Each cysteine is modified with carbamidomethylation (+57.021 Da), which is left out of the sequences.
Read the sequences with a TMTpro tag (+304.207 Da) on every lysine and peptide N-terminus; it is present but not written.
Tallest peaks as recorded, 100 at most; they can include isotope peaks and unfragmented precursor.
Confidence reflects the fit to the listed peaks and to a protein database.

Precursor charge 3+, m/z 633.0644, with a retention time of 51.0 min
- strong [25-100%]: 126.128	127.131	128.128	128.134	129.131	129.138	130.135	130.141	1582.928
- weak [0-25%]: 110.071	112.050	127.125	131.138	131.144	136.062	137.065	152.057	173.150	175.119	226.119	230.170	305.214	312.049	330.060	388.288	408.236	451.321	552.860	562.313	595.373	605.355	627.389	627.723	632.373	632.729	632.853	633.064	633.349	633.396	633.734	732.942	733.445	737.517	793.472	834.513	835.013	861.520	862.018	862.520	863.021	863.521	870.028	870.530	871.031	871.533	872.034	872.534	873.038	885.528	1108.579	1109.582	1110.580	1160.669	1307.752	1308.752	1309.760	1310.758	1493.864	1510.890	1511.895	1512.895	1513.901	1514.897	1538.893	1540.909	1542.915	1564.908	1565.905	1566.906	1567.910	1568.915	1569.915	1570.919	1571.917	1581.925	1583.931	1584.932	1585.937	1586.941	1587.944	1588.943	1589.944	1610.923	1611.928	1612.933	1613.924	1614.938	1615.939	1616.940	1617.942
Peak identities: 451.321 [y1], 595.373 [y3], 793.472 [y5], 1160.669 [y9], 737.517 [b1], 552.860 [b5^2], 627.389 [p-17^3], 633.064 [p^3], 305.214 [whole tag], 126.128 [reporter ion], 127.125 [reporter ion], 127.131 [reporter ion], 128.128 [reporter ion], 128.134 [reporter ion], 129.131 [reporter ion], 129.138 [reporter ion], 130.135 [reporter ion], 130.141 [reporter ion], 131.138 [reporter ion], 131.144 [reporter ion], 627.723 [p-17^3 isotope], 633.396 [p^3 isotope], 633.734 [p^3 2nd isotope]
Top candidate: KGPGRPTGSK [0.90]
Molecular formula: C65[13C]21H148N18[15N]6O22; Calculated monoisotopic mass: 1896.1727 Da; Precursor error: -0.7 ppm; Measured neutral mass: 1896.171 Da; Residues the ladder does not order: G2-R5, P6-T7, G8-S9

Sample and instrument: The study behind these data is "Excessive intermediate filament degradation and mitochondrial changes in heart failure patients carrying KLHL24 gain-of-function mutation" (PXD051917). The material is from Homo sapiens. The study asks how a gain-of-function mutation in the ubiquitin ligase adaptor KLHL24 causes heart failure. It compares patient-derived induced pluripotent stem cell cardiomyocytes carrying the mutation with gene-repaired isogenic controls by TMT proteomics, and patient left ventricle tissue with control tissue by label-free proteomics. Enzyme: trypsin. Acquisition: HCD on Orbitrap Exploris 480.